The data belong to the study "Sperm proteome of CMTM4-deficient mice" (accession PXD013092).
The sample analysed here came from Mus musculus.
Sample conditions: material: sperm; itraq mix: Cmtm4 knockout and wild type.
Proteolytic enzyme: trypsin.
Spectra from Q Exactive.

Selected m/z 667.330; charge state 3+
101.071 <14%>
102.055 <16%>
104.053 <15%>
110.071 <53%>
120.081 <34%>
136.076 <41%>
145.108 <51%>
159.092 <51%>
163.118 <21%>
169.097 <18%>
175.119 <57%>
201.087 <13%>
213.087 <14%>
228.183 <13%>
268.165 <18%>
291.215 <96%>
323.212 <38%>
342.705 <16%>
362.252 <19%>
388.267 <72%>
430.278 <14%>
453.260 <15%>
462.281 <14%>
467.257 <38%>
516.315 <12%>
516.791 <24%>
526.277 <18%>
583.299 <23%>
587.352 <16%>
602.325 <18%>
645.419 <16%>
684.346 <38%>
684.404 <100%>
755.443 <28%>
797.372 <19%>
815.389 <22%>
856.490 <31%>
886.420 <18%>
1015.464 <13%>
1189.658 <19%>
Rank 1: [iTRAQ4plex]-YFAGTMAEETAPAVLER, 90%
PTMs: an iTRAQ 4-plex tag on the N-terminus | Formula: C86[13C]3H138N21[15N]O28S | Matched intensity: 53% | Bonds covered: 12 of 16 | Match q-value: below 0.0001 | Protein's organism: Mus musculus | Measured neutral mass: 1998.968 Da | Order not shown by the fragments: Y1-A3, V14-E16
Interpreted peaks: 102.055 immonium E, 104.053 immonium M, 120.081 immonium F, 136.076 immonium Y, 145.108 tag ion, 169.097 internal AP, 175.119 y1, 201.087 internal AE, 268.165 internal PAV, 342.705 y6^2, 516.315 y4, 526.277 b3, 583.299 b4, 587.352 y5, 684.346 b5, 684.404 y6, 755.443 y7, 797.372 b6-H2O, 815.389 b6, 856.490 y8, 886.420 b7, 1015.464 b8